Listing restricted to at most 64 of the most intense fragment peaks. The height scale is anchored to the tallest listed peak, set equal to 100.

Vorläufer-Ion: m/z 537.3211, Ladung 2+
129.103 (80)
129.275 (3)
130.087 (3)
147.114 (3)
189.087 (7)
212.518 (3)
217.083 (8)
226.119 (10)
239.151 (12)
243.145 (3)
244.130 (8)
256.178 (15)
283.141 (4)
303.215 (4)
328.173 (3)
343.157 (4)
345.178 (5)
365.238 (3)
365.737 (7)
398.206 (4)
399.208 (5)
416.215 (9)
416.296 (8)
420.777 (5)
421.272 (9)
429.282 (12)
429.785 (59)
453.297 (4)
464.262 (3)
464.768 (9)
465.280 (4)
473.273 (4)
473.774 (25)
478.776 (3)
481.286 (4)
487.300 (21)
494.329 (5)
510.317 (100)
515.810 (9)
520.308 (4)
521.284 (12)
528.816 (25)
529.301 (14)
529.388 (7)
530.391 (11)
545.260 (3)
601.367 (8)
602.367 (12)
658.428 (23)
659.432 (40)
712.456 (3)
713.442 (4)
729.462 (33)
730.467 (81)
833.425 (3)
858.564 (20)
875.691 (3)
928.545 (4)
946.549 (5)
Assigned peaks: 129.103 [y1-H2O], 130.087 [y1-NH3], 147.114 [y1], 189.087 [a2], 217.083 [b2], 303.215 [y2], 345.178 [b3], 365.238 [y6++], 398.206 [b4-H2O], 416.215 [b4], 416.296 [y3], 429.282 [y7++], 529.388 [y4], 545.260 [b5], 658.428 [y5], 729.462 [y6]
Sequence: TDKAEILRK (99%)
Chemical formula: C46H84N14O15
Monoisotopic mass: 1072.6241 Da
Mass error: +3.3 ppm
Intensity explained: 27%
Backbone bonds with an ion: 7 of 8
Residues whose order the peaks leave open: T1-D2

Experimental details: Source species: Desulfofundulus sp. TPOSR. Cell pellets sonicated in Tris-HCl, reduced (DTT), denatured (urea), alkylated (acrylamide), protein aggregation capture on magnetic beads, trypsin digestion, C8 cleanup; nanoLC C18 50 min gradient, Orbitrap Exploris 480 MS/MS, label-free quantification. The sample: strain: TPOSR (DSM 110707); genome: GCF_011393055.1; material: cells; treatment: lactate (20 mM) as electron donor; time: mid-exponential phase. The peptides come from proteins digested with trypsin. Spectra from Orbitrap Exploris 480, fragmentation method HCD.